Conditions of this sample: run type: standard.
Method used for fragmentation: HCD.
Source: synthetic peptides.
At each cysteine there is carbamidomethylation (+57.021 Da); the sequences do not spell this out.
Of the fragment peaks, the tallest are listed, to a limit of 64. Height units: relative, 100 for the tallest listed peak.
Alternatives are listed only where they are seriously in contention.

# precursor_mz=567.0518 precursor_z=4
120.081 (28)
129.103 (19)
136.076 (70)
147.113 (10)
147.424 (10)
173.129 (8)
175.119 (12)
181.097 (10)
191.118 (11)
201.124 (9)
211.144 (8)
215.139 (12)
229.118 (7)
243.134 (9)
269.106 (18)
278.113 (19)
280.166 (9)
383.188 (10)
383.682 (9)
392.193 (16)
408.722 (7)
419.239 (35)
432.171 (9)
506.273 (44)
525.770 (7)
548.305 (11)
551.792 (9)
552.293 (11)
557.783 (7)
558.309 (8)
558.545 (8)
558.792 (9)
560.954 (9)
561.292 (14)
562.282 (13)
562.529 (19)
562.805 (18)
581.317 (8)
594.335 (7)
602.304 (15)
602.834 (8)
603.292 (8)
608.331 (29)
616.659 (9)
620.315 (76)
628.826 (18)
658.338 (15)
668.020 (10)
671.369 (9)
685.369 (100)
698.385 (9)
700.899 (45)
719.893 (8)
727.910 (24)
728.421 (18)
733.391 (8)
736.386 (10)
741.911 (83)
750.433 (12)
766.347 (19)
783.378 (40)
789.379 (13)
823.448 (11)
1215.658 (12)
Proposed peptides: {"MHYLLSTKQIPGIYNSPFR": "confident"}
Mods: none
Calculated monoisotopic mass: 2264.1776 Da
Error: +0.2 ppm
Intensity explained: 63%
Measured neutral mass: 2264.178 Da
Assignments: y1 (175.119), y3 (419.239), y4 (506.273), y5 (620.315), y6 (783.378), y6²⁺ (392.193), y9²⁺ (525.770), b2 (269.106), b3 (432.171), b5 (658.338), b9²⁺ (551.792), b10 (1215.658), b10²⁺ (608.331), b12²⁺ (685.369), b13²⁺ (741.911), b14²⁺ (823.448), y5-H2O (602.304), y5-NH3 (603.292), y6-NH3 (766.347), y6-H2O²⁺ (383.188), y6-NH3²⁺ (383.682), b13-NH3²⁺ (733.391), int(LS-CO) (173.129), int(LS) (201.124), int(IP) (211.144), int(YN) (278.113), imm F (120.081), imm Y (136.076), b9²⁺ iso1 (552.293)